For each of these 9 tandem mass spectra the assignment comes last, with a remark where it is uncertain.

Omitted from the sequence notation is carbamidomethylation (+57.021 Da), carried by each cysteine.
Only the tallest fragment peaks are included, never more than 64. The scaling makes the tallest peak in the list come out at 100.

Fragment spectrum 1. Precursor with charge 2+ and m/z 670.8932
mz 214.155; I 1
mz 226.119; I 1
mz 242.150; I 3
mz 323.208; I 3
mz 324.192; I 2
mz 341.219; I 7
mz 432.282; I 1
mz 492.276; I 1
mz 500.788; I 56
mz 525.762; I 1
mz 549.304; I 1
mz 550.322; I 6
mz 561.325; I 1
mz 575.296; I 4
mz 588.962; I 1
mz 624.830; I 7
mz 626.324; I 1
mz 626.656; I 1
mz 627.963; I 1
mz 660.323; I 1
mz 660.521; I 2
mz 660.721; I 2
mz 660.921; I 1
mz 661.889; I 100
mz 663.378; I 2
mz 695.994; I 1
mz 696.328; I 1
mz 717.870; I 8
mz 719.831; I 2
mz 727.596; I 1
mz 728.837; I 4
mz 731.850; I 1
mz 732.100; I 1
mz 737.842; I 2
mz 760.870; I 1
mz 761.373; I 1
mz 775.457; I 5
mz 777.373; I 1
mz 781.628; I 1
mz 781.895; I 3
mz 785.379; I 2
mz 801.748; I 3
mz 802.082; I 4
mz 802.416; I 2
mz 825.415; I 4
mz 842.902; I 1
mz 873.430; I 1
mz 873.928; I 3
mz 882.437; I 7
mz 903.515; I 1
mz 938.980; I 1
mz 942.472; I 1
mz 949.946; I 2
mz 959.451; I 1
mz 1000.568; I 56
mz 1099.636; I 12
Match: QIVPQITEALTK
How sure: 99%
Lower-ranked matches: n/a
Annotated peaks: 214.155 is a2, 226.119 is internal-PQ, 242.150 is b2, 323.208 is b3-H2O, 324.192 is b3-NH3, 341.219 is b3, 432.282 is y4, 492.276 is y9-NH3^2, 500.788 is y9^2, 549.304 is b5-NH3, 550.322 is y10^2, 561.325 is y5, 661.889 is p-H2O^2, 775.457 is y7, 903.515 is y8, 1000.568 is y9, 1099.636 is y10

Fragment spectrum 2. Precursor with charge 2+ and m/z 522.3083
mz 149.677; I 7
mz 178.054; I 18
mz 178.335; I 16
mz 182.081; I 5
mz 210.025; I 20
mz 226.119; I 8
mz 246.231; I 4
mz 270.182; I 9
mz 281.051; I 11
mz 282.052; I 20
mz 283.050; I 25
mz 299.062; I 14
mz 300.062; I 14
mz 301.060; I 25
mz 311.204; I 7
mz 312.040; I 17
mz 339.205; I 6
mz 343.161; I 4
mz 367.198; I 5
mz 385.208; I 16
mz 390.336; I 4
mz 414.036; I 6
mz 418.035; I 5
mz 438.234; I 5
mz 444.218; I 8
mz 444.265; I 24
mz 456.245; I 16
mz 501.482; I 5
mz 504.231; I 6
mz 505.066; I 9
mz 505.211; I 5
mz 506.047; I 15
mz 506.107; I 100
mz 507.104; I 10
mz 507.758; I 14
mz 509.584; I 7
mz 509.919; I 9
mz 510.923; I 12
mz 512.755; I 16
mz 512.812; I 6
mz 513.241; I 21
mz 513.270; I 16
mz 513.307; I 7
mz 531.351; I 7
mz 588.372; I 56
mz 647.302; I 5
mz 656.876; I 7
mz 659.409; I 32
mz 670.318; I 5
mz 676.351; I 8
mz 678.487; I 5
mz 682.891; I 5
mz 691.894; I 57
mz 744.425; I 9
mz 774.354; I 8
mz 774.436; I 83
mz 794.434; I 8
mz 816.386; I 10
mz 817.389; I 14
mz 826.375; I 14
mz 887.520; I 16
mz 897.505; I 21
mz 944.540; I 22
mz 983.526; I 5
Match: VGIDAGGTLIK
How sure: 99%
Lower-ranked matches: n/a
Annotated peaks: 270.182 is b3, 367.198 is b4-H2O, 385.208 is b4, 438.234 is b5-H2O, 444.265 is y9^2, 456.245 is b5, 513.270 is b6, 513.307 is p-H2O^2, 531.351 is y5, 588.372 is y6, 659.409 is y7, 774.436 is y8, 887.520 is y9, 897.505 is b10, 944.540 is y10

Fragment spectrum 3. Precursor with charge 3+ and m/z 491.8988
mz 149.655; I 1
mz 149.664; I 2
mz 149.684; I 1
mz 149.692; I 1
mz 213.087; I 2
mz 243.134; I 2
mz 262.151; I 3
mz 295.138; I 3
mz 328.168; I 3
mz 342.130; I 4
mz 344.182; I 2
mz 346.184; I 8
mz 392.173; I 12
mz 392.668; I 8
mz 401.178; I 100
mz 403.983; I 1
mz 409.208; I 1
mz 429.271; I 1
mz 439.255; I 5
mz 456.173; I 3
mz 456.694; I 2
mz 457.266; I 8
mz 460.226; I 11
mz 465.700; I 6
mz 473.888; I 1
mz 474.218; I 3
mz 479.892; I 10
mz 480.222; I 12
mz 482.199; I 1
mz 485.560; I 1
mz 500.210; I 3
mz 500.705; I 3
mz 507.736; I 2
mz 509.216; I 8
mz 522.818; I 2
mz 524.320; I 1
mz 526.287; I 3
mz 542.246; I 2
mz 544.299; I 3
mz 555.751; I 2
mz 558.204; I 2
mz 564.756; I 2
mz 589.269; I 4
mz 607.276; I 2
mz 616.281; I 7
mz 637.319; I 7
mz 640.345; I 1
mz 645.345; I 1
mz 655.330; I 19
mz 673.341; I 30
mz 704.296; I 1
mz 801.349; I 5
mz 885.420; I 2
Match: LETISEPDENGNR
How sure: 99%
Lower-ranked matches: n/a
Annotated peaks: 213.087 is internal-PD, 243.134 is b2, 295.138 is y5^2, 342.130 is internal-EPD, 344.182 is b3, 346.184 is y3, 392.173 is y7-H2O^2, 392.668 is y7-NH3^2, 401.178 is y7^2, 429.271 is a4, 439.255 is b4-H2O, 456.173 is internal-PDEN, 456.694 is y8-H2O^2, 457.266 is b4, 460.226 is y4, 465.700 is y8^2, 500.210 is y9-H2O^2, 500.705 is y9-NH3^2, 509.216 is y9^2, 526.287 is b5-H2O, 544.299 is b5, 589.269 is y5, 607.276 is y11-H2O^2, 616.281 is y11^2, 645.345 is a6, 655.330 is b6-H2O, 673.341 is b6, 704.296 is y6, 801.349 is y7, 885.420 is b8

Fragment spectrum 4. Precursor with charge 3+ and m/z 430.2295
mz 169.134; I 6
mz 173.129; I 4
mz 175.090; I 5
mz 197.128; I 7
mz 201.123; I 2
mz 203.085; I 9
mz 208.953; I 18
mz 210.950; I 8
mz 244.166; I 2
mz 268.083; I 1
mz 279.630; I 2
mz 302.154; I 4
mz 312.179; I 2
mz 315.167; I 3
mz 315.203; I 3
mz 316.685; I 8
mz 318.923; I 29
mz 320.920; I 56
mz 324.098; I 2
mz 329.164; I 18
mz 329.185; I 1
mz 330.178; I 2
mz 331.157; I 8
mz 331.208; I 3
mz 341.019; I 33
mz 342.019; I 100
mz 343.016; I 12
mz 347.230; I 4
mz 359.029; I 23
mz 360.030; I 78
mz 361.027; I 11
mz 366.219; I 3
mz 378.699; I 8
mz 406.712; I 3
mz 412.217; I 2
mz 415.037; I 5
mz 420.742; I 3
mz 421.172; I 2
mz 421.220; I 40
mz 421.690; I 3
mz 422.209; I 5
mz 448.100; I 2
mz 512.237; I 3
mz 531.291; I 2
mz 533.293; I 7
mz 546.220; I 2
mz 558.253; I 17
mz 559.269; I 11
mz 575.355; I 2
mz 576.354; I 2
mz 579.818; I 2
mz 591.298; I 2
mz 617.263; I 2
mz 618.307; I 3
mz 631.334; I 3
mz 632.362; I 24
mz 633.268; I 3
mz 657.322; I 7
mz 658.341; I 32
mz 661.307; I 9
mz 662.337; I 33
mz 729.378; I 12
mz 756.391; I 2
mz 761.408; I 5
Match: KDENAVVVDATK
How sure: 90%
Lower-ranked matches: n/a
Annotated peaks: 279.630 is b5^2, 316.685 is y6^2, 329.164 is b6^2, 366.219 is y7^2, 378.699 is b7^2, 533.293 is y5, 558.253 is b5, 632.362 is y6, 657.322 is b6, 756.391 is b7

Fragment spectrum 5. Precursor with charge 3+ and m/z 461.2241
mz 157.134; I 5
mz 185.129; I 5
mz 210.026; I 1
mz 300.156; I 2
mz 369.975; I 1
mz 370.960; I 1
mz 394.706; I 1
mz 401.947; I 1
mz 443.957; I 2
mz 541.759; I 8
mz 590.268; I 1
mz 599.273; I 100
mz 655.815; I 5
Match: ALDYMYEIAHR
How sure: 90%
Lower-ranked matches: n/a
Annotated peaks: 157.134 is a2, 185.129 is b2, 300.156 is b3, 394.706 is y6^2, 541.759 is y8^2, 590.268 is y9-H2O^2, 599.273 is y9^2, 655.815 is y10^2

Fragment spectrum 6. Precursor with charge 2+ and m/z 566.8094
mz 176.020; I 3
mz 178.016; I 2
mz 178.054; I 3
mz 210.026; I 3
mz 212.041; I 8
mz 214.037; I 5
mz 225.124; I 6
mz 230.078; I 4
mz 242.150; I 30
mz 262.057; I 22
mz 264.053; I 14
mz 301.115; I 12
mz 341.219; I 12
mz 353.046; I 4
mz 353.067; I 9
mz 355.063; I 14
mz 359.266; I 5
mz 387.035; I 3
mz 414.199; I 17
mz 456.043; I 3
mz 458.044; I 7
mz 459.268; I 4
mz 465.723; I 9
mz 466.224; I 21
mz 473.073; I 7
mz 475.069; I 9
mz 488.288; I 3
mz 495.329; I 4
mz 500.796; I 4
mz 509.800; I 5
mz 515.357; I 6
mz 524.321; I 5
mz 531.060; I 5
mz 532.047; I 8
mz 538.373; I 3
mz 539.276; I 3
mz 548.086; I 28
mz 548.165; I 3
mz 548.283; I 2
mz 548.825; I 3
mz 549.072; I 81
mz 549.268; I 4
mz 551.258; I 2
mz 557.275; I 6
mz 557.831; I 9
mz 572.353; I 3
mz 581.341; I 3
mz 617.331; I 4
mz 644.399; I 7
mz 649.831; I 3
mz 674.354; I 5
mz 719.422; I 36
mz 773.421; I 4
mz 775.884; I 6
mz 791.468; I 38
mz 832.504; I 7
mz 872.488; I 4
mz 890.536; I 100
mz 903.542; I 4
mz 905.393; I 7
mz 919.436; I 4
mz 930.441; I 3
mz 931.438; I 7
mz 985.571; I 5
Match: NDAIFINIGR
How sure: 90%
Lower-ranked matches: n/a
Annotated peaks: 230.078 is b2, 301.115 is b3, 414.199 is b4, 459.268 is y4, 572.353 is y5, 674.354 is b6, 719.422 is y6, 832.504 is y7, 903.542 is y8

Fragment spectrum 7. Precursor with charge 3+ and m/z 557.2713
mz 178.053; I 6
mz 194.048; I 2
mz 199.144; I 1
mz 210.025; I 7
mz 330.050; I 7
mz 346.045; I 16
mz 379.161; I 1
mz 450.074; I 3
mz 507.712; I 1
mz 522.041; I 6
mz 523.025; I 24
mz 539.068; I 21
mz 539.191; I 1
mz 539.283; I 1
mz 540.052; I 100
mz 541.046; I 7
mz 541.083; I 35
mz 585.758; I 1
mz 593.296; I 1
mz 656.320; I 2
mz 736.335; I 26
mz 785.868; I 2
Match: VVCDDIGANYYRPK
How sure: 60%
Lower-ranked matches: n/a
Annotated peaks: 199.144 is b2, 656.320 is y11^2, 736.335 is y12^2, 785.868 is y13^2

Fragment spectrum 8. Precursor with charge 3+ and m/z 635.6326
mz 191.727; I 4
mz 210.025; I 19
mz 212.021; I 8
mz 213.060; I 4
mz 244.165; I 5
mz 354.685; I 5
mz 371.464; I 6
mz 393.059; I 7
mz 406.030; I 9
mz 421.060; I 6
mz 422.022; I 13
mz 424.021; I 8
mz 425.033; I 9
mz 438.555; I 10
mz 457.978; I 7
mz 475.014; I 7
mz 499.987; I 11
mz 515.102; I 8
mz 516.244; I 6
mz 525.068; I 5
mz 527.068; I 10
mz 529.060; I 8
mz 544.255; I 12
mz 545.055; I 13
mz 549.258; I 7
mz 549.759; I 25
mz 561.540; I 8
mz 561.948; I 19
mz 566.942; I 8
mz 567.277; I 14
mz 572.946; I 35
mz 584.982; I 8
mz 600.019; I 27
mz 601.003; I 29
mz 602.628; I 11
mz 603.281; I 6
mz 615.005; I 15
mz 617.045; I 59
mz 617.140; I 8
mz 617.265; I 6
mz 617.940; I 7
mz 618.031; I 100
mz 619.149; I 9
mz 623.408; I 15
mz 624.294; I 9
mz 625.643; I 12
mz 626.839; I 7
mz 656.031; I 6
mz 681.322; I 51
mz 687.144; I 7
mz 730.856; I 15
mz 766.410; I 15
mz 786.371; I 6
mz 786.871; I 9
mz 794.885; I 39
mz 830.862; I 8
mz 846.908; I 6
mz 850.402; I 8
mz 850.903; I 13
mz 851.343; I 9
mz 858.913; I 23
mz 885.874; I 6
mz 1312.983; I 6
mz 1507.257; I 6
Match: GMQQVPEETPYFHDVK
How sure: 90%
Lower-ranked matches: n/a
Annotated peaks: 544.255 is b5, 572.946 is y14^3, 681.322 is y11^2, 730.856 is y12^2, 786.371 is y13-NH3^2, 786.871 is y13-NH3^2 M+1, 794.885 is y13^2, 850.402 is y14-NH3^2, 850.903 is y14-NH3^2 M+1, 858.913 is y14^2

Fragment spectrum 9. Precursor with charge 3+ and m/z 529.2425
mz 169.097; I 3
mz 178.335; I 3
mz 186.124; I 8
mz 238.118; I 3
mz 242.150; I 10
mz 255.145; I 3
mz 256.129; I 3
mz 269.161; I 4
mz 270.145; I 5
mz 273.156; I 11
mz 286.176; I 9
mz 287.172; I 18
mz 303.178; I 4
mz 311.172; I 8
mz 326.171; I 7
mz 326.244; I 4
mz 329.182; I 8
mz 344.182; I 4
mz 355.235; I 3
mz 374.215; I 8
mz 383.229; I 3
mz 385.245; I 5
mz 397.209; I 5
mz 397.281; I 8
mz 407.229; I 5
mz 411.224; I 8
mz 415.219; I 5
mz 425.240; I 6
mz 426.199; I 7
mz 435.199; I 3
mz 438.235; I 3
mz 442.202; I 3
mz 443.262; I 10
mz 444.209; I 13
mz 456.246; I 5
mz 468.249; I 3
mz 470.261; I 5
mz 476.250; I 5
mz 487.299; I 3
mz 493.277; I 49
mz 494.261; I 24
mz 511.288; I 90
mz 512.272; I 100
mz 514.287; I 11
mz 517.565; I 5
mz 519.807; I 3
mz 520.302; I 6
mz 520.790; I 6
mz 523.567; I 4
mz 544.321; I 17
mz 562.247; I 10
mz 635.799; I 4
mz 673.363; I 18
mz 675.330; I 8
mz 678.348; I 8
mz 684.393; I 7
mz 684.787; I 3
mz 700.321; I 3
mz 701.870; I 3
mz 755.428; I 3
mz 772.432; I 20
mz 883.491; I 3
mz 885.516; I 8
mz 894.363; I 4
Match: WETHEDILDNDAK
How sure: 90%
Lower-ranked matches: n/a
Annotated peaks: 523.567 is p-NH3^3, 562.247 is y5, 635.799 is y11^2, 675.330 is y6, 684.787 is b11^2, 700.321 is y12^2

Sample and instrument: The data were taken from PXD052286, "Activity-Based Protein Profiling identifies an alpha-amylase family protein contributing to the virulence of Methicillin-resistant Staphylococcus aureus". Origin (species): Staphylococcus aureus. Live cells labelled with biotinylated probes (2 µM) or DMSO, lysed in RIPA, streptavidin enrichment, on-bead trypsin digestion, C18 cleanup; nanoLC C18 60 min gradient, Orbitrap Exploris 480 DDA Top20; Proteome Discoverer 2.5. Sample conditions: strain: USA300 JE2; material: cells; medium: tryptic soy agar with 100 mM MgCl2; time: 24 h growth; extract: streptavidin enrichment of probe-labelled proteins. Proteolysis: trypsin. Fragmented by CID.